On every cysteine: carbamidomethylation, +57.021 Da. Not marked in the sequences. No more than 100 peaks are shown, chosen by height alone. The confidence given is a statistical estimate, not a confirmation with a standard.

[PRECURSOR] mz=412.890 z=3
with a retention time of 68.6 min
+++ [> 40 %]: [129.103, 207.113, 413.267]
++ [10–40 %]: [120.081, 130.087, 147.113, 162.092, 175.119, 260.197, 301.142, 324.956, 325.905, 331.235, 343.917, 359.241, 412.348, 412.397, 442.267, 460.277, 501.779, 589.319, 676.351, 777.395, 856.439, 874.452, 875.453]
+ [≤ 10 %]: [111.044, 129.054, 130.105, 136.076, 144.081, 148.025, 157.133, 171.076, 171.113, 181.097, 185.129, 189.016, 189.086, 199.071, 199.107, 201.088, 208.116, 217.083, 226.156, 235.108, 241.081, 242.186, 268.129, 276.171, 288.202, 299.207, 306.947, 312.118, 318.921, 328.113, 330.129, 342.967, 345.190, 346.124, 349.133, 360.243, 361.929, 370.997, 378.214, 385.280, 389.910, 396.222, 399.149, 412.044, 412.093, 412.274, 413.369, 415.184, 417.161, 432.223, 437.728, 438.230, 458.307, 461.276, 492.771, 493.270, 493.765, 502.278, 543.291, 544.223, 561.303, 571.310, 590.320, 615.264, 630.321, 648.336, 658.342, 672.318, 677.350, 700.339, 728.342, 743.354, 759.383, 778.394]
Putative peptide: SFKPTSEEALK
Conf.: 0.99
Other contenders: none
Mods: none
Monoisotopic mass: 1235.6398 Da
Intensity explained: 62%
Cleavages seen: 9 of 10
Source protein: Regulator of G-protein signaling 3 (RGS3, P49796)
Protein's organism: Homo sapiens
Order not fixed by the main ion series: S1-F2
Fragment matches: 120.08 -> imm F; 129.10 -> y1-H2O; 130.09 -> y1-NH3; 130.11 -> y1-H2O M+1; 147.11 -> y1; 157.13 -> internal-AL-CO; 171.08 -> internal-TS-H2O; 171.11 -> internal-PT-CO; 181.10 -> internal-PT-H2O; 185.13 -> internal-AL; 189.09 -> internal-TS; 199.07 -> internal-SE-H2O; 199.11 -> internal-PT; 201.09 -> internal-EA; 207.11 -> a2; 208.12 -> a2 M+1; 217.08 -> internal-SE; 226.16 -> internal-KP; 235.11 -> b2; 242.19 -> y2-H2O; 260.20 -> y2; 276.17 -> internal-FK; 312.12 -> internal-EEA-H2O; 328.11 -> internal-SEE-H2O; 330.13 -> internal-EEA; 331.24 -> y3; 345.19 -> b3-H2O; 346.12 -> internal-SEE; 415.18 -> internal-PTSE; 417.16 -> internal-SEEA; 437.73 -> y8++; 438.23 -> y8++ M+1; 442.27 -> y4-H2O; 460.28 -> y4; 461.28 -> y4 M+1; 492.77 -> y9-H2O++; 493.27 -> y9-NH3++; 501.78 -> y9++; 502.28 -> y9++ M+1; 543.29 -> b5-H2O; 544.22 -> internal-PTSEE; 561.30 -> b5; 571.31 -> y5-H2O; 589.32 -> y5; 590.32 -> y5 M+1; 615.26 -> internal-PTSEEA; 630.32 -> b6-H2O; 648.34 -> b6; 658.34 -> y6-H2O; 676.35 -> y6; 677.35 -> y6 M+1; 759.38 -> y7-H2O; 777.40 -> y7; 778.39 -> y7 M+1; 856.44 -> y8-H2O; 874.45 -> y8; 875.45 -> y8 M+1

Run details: Material from Homo sapiens was analysed. Enzymatic digestion was performed using trypsin. Tandem mass spectra were obtained by HCD.